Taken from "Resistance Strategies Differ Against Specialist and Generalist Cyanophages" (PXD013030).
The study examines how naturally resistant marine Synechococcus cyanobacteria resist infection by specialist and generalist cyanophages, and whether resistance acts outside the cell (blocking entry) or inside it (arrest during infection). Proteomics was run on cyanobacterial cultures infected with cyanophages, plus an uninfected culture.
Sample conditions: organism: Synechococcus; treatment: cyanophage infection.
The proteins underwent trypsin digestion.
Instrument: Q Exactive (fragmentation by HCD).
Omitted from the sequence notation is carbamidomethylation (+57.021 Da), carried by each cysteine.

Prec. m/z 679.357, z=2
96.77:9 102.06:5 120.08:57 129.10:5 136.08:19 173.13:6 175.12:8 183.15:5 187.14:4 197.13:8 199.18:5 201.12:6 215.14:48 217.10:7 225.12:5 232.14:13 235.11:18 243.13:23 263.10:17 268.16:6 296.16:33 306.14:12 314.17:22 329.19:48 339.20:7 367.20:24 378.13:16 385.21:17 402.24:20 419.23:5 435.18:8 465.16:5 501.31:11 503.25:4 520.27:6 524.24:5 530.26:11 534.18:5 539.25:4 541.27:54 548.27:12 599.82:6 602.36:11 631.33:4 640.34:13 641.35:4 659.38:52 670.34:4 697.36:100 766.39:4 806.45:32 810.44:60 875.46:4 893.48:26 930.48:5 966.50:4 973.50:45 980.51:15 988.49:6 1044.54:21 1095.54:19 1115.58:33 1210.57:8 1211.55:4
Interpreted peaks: 175.12: y1, 329.19: y3, 541.27: y5, 640.34: y6, 697.36: y7, 810.44: y8, 973.50: y9, 1044.54: y10, 1115.58: y11, 243.13: b2, 314.17: b3, 385.21: b4, 548.27: b5, 524.24: y5-NH3, 225.12: b2-H2O, 296.16: b3-H2O, 367.20: b4-H2O, 530.26: b5-H2O, 102.06: a1, 215.14: a2, 520.27: a5, 197.13: internal VP, 235.11: internal AY, 306.14: internal AAY, 419.23: internal IAAY, 136.08: imm. Y
Interpretation: EIAAYLGVPDGPR
P(correct): 99%
Chemical formula: C61H96N16O19
Bond coverage: 9 of 12
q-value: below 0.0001
Neutral mass: 1356.699 Da
Order not fixed by the main ion series: E1-I2, P9-D10, G11-P12